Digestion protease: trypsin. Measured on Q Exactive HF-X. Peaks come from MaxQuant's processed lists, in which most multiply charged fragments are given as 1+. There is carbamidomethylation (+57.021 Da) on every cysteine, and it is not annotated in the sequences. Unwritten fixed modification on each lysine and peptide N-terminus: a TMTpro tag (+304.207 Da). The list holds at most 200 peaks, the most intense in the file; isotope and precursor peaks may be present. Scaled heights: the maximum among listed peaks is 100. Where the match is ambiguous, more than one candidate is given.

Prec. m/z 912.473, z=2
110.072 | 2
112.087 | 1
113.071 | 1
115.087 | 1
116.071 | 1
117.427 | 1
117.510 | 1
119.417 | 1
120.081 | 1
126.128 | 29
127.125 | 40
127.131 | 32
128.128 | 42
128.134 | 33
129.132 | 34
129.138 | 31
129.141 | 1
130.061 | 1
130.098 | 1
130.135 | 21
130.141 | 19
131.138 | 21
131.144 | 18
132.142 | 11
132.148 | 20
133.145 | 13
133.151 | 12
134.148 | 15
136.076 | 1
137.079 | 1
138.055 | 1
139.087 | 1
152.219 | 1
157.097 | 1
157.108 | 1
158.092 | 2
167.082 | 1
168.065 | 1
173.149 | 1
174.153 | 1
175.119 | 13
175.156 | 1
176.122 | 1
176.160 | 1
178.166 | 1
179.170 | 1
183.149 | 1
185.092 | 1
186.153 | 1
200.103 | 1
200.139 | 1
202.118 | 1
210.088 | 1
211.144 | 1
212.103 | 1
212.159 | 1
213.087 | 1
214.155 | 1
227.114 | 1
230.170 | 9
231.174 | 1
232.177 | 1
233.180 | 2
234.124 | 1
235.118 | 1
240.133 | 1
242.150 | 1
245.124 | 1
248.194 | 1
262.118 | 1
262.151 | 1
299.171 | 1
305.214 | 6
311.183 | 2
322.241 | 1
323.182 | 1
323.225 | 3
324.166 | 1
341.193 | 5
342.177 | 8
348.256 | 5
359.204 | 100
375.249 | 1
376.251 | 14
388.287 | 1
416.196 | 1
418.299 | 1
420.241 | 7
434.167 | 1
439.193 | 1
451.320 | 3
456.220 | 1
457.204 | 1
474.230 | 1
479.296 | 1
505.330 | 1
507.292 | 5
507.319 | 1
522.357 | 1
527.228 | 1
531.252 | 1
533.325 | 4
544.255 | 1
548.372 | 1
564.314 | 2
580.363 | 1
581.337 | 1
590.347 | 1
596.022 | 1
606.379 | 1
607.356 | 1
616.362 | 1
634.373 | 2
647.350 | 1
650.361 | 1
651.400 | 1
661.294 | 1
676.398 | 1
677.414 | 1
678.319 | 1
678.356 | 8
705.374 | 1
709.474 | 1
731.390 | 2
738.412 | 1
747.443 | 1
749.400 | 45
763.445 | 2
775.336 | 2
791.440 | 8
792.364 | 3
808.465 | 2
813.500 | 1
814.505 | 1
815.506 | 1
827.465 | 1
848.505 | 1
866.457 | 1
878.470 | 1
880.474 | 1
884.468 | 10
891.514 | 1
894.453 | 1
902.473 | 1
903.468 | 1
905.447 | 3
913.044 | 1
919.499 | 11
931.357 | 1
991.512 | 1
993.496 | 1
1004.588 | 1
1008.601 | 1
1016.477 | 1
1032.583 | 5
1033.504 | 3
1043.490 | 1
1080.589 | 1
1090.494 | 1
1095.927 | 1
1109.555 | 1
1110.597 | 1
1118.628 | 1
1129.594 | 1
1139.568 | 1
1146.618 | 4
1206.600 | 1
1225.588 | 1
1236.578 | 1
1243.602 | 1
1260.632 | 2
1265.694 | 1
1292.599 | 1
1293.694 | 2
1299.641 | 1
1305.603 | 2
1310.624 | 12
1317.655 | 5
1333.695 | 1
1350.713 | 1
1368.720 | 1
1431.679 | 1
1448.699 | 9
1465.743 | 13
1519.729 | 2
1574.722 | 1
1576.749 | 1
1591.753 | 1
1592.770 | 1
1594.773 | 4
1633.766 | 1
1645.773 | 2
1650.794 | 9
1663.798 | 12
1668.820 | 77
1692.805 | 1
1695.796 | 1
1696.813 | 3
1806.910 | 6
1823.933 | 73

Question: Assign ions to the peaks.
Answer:
mz,ion
359.204,y3
1823.933,p
128.128,reporter ion
127.125,reporter ion
129.132,reporter ion
128.134,reporter ion
127.131,reporter ion
129.138,reporter ion
126.128,reporter ion
130.135,reporter ion
131.138,reporter ion
132.148,reporter ion
130.141,reporter ion
131.144,reporter ion
134.148,reporter ion
376.251,b1
175.119,y1
1465.743,b11
133.145,reporter ion
133.151,reporter ion
132.142,reporter ion
919.499,b6
1448.699,y13
342.177,y3-NH3
678.356,b4
791.440,b5
305.214,cleaved tag
507.292,b2
341.193,y3-H2O
1032.583,b7
1317.655,y12
348.256,a1
1146.618,b8
792.364,y7
905.447,y8
1033.504,y9
564.314,b3
1293.694,b9
775.336,y7-NH3
763.445,a5
1260.632,y11
158.092,y1-NH3
678.319,y6
245.124,y2-NH3
112.087,imm. R-NH3
531.252,y5
1350.713,b10
185.092,internal PS
456.220,y4-H2O
479.296,a2
120.081,imm. F
457.204,y4-NH3
474.230,y4
650.361,a4
1004.588,a7
262.151,y2
1243.602,y11-NH3
903.468,p-H2O²⁺
157.097,internal PS-CO
129.141,reporter ion
157.108,y1-H2O
1265.694,a9
434.167,internal NFGD
262.118,internal NF
242.150,internal LQ
661.294,y6-NH3
1118.628,a8
1016.477,y9-NH3
416.196,internal MGNL
176.122,y1 M+1
1431.679,y13-NH3
902.473,b6-NH3
167.082,internal PS-H2O
213.087,internal DP
1129.594,b8-NH3
234.124,internal NF-CO
1299.641,y12-H2O
1333.695,b10-NH3
214.155,internal LQ-CO

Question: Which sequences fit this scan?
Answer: AMGNLQINFGDPSR 99%

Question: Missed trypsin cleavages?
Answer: None were missed.

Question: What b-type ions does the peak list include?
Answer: b1, b2, b3, b4, b5, b6, b7, b8, b9, b10 and b11.

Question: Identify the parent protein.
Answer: Guanine nucleotide-binding protein G(i) subunit alpha-2 (LOC103061739, A0A9F2PN49), residues 35 to 48.

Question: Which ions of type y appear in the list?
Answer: y1, y2, y3, y4, y5, y6, y7, y8, y9, y11, y12 and y13.